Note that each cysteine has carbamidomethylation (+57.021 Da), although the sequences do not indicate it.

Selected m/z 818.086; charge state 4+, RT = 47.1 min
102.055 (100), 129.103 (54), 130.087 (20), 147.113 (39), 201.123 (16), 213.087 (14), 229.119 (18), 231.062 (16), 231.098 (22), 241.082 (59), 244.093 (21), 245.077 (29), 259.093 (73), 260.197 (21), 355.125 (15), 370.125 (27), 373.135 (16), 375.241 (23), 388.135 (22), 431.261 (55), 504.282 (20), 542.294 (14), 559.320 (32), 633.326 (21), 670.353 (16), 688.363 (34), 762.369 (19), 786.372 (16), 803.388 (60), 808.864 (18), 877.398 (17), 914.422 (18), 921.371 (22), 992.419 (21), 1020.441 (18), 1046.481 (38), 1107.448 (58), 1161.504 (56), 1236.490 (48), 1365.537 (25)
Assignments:
ion	m/z
y1	147.113
y2	260.197
y4	431.261
y5	559.320
y6	688.363
y7	803.388
y9	1046.481
y10	1161.504
b3	375.241
b4	504.282
b5	633.326
b6	762.369
b7	877.398
b8	992.419
b9	1107.448
b10	1236.490
b11	1365.537
y1-18	129.103
y1-17	130.087
y5-17	542.294
y6-18	670.353
y8-17	914.422
internal-VE-28	201.123
internal-VE	229.119
internal-DD	231.062
internal-EE-28	231.098
internal-EE-18	241.082
internal-EN	244.093
internal-ED	245.077
internal-EE	259.093
internal-EEN-18	355.125
internal-EEE-18	370.125
internal-EEN	373.135
internal-EEE	388.135
Imm-E	102.055
Potential peptides:
1. KFVEEEDDDEEEEEENLDDQDEQGNLK: near certain, 99%
PTMs: none | Chemical formula: C132H197N33O64 | Intensity explained: 93% | From protein: Transcription elongation factor SPT6 (SUPT6H, Q7KZ85) | Observed mass: 3268.315 Da

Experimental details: Species of origin: Homo sapiens. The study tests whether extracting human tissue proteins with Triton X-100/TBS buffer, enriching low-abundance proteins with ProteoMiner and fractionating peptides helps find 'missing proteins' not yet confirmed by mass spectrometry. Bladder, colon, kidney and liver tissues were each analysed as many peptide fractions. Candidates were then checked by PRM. Recorded for this sample: material: bladder tissue; method: LC-MS/MS, Q Exactive HF. Protein cleavage by trypsin. How were the ions fragmented? By HCD.